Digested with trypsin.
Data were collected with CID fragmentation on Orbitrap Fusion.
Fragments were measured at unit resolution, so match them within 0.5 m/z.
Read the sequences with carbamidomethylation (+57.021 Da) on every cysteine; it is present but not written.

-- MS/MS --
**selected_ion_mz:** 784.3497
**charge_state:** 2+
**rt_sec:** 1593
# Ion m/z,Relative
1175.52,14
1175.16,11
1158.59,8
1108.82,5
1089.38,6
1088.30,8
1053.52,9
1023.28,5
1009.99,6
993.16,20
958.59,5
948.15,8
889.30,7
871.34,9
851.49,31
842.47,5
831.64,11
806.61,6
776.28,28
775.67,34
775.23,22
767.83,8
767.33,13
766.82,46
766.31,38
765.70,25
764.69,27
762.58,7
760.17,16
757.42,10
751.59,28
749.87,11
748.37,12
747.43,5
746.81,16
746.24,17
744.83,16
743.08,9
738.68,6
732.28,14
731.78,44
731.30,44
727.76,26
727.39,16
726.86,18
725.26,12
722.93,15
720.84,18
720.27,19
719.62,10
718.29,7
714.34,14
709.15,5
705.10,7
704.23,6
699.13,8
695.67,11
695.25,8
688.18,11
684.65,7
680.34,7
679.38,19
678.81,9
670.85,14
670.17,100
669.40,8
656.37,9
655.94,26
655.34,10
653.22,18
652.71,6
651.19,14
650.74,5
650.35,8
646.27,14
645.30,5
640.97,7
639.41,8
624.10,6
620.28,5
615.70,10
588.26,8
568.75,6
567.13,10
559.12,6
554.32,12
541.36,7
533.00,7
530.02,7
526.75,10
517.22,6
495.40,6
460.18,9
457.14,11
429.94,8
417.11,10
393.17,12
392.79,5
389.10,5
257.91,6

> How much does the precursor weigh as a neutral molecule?
The value is 1566.685 Da, the product of (m/z − 1.00728) and 2.

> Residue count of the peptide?
It has 15 residues.

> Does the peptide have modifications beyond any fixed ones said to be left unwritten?
Nope.

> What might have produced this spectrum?
AGESDEKGDGNDFVK (confidence 0.99)

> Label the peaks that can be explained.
{"775.67": "parent-H2O^2", "851.49": "y8", "655.94": "y12^2", "679.38": "y6", "720.27": "y13^2", "1175.52": "b12", "393.17": "y3", "871.34": "b9-H2O", "460.18": "b5", "680.34": "y6 isotope", "889.30": "b9"}

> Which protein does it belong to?
5'-3' exoribonuclease 3 (XRN3, Q9FQ03), residues 285 to 299 (other genes whose proteins hold it: 3).

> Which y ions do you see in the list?
y3, y6, y8, y12 and y13.

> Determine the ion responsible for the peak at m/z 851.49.
That's y8 at m/z 851.49, in other words the last 8 residues (GDGNDFVK), charge 1+.